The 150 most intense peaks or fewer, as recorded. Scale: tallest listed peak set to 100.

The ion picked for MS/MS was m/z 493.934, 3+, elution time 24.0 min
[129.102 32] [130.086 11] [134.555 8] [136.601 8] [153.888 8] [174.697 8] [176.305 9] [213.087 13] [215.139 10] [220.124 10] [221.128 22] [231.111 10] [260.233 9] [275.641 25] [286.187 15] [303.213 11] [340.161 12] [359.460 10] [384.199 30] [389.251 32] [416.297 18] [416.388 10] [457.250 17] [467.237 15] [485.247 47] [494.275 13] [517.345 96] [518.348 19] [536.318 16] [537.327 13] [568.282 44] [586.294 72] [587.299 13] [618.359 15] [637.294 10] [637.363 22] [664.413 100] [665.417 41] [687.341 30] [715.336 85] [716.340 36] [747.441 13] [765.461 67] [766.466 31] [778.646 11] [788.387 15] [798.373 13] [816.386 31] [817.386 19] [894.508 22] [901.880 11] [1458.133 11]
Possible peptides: {"[Delta:H(2)C(2)]-RGSGTTETFTIRK": "75%"}
Observed mass: 1478.780 Da
Identified fragments: 129.102 is y1-H2O | 130.086 is y1-NH3 | 215.139 is internal TI | 286.187 is y2-NH3 | 303.213 is y2 | 384.199 is b4 | 416.297 is y3 | 457.250 is a5 | 467.237 is b5-H2O | 485.247 is b5 | 517.345 is y4 | 518.348 is y4 M+1 | 568.282 is b6-H2O | 586.294 is b6 | 587.299 is b6 M+1 | 664.413 is y5 | 665.417 is y5 M+1 | 687.341 is a7 | 715.336 is b7 | 716.340 is b7 M+1 | 765.461 is y6 | 766.466 is y6 M+1 | 788.387 is a8 | 798.373 is b8-H2O | 816.386 is b8 | 817.386 is b8 M+1 | 894.508 is y7

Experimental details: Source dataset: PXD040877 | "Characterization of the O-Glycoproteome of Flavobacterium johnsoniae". Sample origin: Flavobacterium johnsoniae UW101. Proteins were subjected to digestion with trypsin. The data come from Orbitrap Fusion Lumos.